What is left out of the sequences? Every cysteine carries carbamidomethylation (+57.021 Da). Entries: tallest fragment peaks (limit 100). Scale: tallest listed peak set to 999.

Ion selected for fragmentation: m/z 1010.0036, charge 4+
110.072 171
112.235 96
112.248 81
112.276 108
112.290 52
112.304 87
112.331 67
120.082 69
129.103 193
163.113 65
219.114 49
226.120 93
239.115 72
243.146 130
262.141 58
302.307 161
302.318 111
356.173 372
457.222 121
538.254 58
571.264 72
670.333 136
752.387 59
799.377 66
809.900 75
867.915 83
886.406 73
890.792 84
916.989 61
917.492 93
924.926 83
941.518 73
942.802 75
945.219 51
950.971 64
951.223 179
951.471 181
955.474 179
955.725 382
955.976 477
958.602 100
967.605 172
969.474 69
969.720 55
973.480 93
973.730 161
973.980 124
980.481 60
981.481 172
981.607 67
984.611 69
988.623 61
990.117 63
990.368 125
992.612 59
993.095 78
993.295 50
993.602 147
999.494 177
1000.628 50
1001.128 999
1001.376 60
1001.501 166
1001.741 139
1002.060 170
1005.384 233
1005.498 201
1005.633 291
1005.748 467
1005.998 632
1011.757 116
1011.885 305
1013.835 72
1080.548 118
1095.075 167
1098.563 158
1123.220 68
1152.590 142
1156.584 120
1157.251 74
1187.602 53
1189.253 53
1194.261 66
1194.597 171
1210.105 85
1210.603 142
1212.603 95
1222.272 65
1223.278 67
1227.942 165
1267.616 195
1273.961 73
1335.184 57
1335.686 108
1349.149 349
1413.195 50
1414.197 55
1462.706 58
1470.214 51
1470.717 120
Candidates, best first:
#1 FAHTNVESLVNKYDDDGEGITLFRPSHLTNKFEDK (99%)
Calculated monoisotopic mass: 4035.9603 Da; Mass error: +6.2 ppm; Explained intensity: 50%; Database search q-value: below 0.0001; Species: Bos taurus; Residues whose order the peaks leave open: F1-A2, G17-I20, T21-S26, H27-K31, F32-E33, D34-K35
Ion assignments: immonium H 110.072 | immonium F 120.082 | y1-18 129.103 | b2 219.114 | y2 262.141 | b3 356.173 | b4 457.222 | y4 538.254 | b5 571.264 | b6 670.333 | b13(2+) 752.387 | b7 799.377 | b14(2+) 809.900 | b8 886.406 | y15(2+) 916.989 | y15(2+) iso1 917.492 | b16(2+) 924.926 | y33(4+) 955.474 | y33(4+) iso1 955.725 | y33(4+) iso2 955.976 | b26(3+) 969.474 | y25(3+) 980.481 | b9-18 981.481 | b9 999.494 | p-18(4+) 1005.498 | p-17(4+) 1005.748 | p-17(4+) iso1 1005.998 | b10-18 1080.548 | y19(2+) 1095.075 | b10 1098.563 | y29(3+) 1123.220 | y20(2+) 1152.590 | y31(3+) 1194.261 | b11-18 1194.597 | y21(2+) 1210.105 | y21(2+) iso1 1210.603 | b11 1212.603 | y32(3+) 1227.942 | y22(2+) 1267.616 | y23(2+) 1349.149 | y24(2+) 1413.195 | y25(2+) 1470.214 | y25(2+) iso1 1470.717

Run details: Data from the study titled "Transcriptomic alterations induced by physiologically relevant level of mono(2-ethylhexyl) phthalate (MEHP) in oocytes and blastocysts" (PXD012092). Sampled organism(s): Bos taurus. The sample: material: in vitro matured oocytes (pool of 200). The proteins had been digested by trypsin. The experiment used Q Exactive as its mass spectrometer.